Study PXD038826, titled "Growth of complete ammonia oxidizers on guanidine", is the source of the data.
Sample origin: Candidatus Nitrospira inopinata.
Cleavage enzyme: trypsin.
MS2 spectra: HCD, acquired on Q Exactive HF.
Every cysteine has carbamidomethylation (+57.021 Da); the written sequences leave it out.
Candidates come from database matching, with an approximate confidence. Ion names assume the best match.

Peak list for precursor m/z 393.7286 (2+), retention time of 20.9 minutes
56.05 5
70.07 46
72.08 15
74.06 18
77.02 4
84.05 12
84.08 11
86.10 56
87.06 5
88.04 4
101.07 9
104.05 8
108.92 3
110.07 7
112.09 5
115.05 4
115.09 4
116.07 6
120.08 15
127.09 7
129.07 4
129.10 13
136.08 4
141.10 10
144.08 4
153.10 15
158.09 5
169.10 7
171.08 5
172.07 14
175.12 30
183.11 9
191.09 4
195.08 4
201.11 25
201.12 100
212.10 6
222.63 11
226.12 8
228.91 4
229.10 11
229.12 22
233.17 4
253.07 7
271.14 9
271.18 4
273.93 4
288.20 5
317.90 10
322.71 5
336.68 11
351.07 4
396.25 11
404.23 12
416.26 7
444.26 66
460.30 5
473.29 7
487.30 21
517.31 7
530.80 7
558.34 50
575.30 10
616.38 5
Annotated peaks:
- y1 +R, 175.12
- y2 +I, 288.20
- y3 +Q, 416.26
- y4 +A, 487.30
- y5 +A, 558.34
- b2 +DL, 229.12
- y1-NH3, 158.09
- y2-NH3, 271.18
- a1, 88.04
- a2, 201.12
- internal-AAQ, 271.14
- immonium Q-NH3, 84.05
- immonium L/I, 86.10
- immonium Q, 101.07
- immonium R-NH3, 112.09
Peptide call: DLAAQIR (98%)
Modified residues: none | Monoisotopic mass: 785.4396 Da | Explained intensity: 41% | Bond coverage: 5 of 6 | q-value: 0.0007 | Source protein: RNA polymerase sigma factor SigA (rpoD, A0A0S4KPI9) | Position in protein: 266-272 | Organism: Candidatus Nitrospira | Stretches of unproven order: D1-L2